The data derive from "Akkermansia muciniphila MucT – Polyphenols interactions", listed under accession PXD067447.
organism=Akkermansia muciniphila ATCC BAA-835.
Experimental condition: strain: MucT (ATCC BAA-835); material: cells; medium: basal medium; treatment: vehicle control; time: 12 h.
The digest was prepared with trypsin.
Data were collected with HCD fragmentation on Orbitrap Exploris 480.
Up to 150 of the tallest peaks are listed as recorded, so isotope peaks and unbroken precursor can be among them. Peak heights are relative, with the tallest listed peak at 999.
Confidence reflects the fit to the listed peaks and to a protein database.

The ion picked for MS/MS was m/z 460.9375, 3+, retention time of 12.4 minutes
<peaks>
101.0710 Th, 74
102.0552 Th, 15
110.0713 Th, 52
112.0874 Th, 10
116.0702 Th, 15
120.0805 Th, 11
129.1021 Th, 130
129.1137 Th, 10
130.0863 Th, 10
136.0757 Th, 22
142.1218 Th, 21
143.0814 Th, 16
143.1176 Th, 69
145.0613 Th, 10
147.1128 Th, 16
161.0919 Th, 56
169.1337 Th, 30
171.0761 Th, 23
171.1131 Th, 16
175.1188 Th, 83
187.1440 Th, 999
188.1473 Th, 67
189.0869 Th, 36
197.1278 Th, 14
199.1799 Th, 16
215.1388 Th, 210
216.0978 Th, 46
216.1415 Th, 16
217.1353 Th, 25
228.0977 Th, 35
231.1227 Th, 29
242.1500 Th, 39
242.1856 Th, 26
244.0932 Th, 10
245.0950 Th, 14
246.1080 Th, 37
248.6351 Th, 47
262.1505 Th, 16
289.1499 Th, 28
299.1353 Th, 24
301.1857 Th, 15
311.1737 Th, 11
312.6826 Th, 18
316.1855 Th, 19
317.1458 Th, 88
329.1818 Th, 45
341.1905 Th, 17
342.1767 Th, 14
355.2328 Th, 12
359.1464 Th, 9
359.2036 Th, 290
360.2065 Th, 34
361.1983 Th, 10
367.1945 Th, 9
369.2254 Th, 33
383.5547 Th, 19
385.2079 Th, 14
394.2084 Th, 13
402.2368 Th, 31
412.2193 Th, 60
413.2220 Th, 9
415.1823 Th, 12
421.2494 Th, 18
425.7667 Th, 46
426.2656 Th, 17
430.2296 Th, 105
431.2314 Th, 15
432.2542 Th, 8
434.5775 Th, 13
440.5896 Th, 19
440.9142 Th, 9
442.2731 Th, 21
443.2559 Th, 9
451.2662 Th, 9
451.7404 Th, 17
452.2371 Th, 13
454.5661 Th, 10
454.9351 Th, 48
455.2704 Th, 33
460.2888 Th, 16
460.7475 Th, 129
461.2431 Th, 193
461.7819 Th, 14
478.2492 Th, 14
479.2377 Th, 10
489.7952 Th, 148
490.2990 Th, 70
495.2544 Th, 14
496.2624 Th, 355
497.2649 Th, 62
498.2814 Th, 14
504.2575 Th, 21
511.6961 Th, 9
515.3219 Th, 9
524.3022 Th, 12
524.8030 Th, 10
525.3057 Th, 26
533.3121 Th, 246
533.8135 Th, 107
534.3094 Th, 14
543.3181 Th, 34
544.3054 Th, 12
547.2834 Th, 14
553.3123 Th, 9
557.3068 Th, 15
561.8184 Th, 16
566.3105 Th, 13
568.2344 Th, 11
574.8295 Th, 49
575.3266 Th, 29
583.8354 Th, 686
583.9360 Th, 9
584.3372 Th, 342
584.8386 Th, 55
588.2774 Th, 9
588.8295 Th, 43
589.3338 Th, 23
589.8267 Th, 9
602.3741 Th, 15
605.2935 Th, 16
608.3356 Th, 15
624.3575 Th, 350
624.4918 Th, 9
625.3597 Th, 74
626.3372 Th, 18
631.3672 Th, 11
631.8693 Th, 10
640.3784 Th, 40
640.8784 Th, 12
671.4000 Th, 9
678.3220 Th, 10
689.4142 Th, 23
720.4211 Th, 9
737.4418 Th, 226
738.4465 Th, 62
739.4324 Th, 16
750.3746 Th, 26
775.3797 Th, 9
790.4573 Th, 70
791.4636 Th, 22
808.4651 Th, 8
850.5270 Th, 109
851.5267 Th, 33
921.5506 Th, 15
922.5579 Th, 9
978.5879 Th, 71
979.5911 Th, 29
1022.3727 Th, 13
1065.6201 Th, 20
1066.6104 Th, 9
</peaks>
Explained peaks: 175.1188 is y1, 262.1505 is y2, 359.2036 is y3, 496.2624 is y4, 248.6351 is y4++, 624.3575 is y5, 312.6826 is y5++, 737.4418 is y6, 369.2254 is y6++, 850.5270 is y7, 425.7667 is y7++, 978.5879 is y9, 489.7952 is y9++, 1065.6201 is y10, 533.3121 is y10++, 583.8354 is y11++, 640.3784 is y12++, 215.1388 is b2, 316.1855 is b3, 341.1905 is y3-H2O, 342.1767 is y3-NH3, 478.2492 is y4-H2O, 479.2377 is y4-NH3, 720.4211 is y6-NH3, 524.3022 is y10-H2O++, 574.8295 is y11-H2O++, 631.3672 is y12-H2O++, 197.1278 is b2-H2O, 385.2079 is b4-H2O, 739.4324 is b8-H2O, 187.1440 is a2, 454.9351 is precursor-H2O+++, 145.0613 is int(SG), 161.0919 is int(TS-CO), 171.0761 is int(TS-H2O), 189.0869 is int(TS), 216.0978 is int(SGA), 228.0977 is int(TSG-H2O), 242.1500 is int(GAL), 242.1856 is int(IK), 246.1080 is int(TSG), 317.1458 is int(TSGA), 329.1818 is int(SGAL), 355.2328 is int(GALI), 110.0713 is immonium H, 112.0874 is immonium R-NH3, 129.1137 is immonium R, 188.1473 is a2 13C, 216.1415 is b2 13C, 360.2065 is y3 13C, 426.2656 is y7++ 13C, 455.2704 is precursor-H2O+++ 13C, 490.2990 is y9++ 13C, 497.2649 is y4 13C, 524.8030 is y10-H2O++ 13C, 533.8135 is y10++ 13C, 575.3266 is y11-H2O++ 13C, 584.3372 is y11++ 13C, 584.8386 is y11++ 13C2, 625.3597 is y5 13C, 631.8693 is y12-H2O++ 13C, 640.8784 is y12++ 13C, 738.4465 is y6 13C, 851.5267 is y7 13C, 979.5911 is y9 13C
Best hit: TLTSGALIKHPSR
Confidence: firm
Formula: C60H105N19O18 | Monoisotopic mass: 1379.7885 Da | Share of listed intensity explained: 74% | Cleavages seen: 11 of 12